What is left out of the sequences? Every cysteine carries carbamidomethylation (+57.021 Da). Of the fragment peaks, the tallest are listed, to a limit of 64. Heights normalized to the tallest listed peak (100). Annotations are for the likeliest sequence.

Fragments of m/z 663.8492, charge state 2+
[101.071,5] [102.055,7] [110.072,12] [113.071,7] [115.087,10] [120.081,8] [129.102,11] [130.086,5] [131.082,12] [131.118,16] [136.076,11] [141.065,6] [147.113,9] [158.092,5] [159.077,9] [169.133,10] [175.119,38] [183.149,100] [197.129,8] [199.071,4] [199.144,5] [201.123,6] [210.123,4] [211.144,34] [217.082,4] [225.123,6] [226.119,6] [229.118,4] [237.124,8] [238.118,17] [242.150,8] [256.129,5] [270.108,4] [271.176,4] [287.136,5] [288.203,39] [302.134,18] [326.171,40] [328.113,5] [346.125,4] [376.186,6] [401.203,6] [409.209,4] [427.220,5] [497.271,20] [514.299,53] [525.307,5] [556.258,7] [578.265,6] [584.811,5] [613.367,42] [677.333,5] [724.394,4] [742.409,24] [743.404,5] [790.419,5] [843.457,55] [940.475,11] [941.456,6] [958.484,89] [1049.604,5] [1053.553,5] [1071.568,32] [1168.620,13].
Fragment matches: 175.119 = y1+, 514.299 = y4+, 613.367 = y5+, 742.409 = y6+, 843.457 = y7+, 958.484 = y8+, 1071.568 = y9+, 1168.620 = y10+, 584.811 = y10++, 159.077 = b2+, 256.129 = b3+, 158.092 = y1-NH3+, 287.136 = y2-NH3+, 497.271 = y4-NH3+, 724.394 = y6-H2O+, 940.475 = y8-H2O+, 941.456 = y8-NH3+, 1053.553 = y9-H2O+, 141.065 = b2-H2O+, 238.118 = b3-H2O+, 131.082 = a2+, 169.133 = internal VP-CO, 183.149 = internal PL-CO, 197.129 = internal VP, 199.071 = internal DT-H2O, 201.123 = internal LD-CO, 211.144 = internal PL, 217.082 = internal DT, 229.118 = internal LD, 326.171 = internal PLD, 328.113 = internal DTE-H2O, 346.125 = internal DTE, 427.220 = internal TPLD, 556.258 = internal PLDTE, 102.055 = immonium E
Proposed sequence: GTPLDTEVPLER
Estimated probability: 99%
Modified residues: none
Calculated mass: 1325.6827 Da
Share of listed intensity explained: 74%
Backbone bonds with an ion: 8 of 11
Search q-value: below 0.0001
Order not shown by the fragments: G1-T2, P9-E11

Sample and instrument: The biological source of the sample is Mus musculus. Sample details: strain: C57BL/6J; material: hippocampus; time: 7 days after status epilepticus induction. The peptides result from digestion with trypsin. Note that the instrument was Q Exactive.